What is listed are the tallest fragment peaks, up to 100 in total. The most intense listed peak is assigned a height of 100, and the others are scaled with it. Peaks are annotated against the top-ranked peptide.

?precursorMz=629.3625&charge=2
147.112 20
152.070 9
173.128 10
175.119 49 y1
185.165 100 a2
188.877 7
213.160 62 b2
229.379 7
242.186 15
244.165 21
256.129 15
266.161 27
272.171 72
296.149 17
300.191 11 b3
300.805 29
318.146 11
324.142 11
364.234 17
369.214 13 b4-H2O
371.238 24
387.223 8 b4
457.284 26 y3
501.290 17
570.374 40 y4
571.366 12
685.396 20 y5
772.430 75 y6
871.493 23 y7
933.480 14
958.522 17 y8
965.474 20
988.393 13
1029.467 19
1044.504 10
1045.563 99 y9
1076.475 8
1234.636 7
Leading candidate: LVSSVSDLPK(+57.02)R, probability 0.75

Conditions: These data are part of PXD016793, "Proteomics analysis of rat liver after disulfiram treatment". The material is from Rattus norvegicus. Conditions of this sample: strain: Sprague-Dawley; material: liver; treatment: disulfiram; dose: 100 mg/kg body weight; medium: standard diet; time: 12 weeks. Proteolytic enzyme: trypsin. MS2 spectra: HCD, acquired on Q Exactive.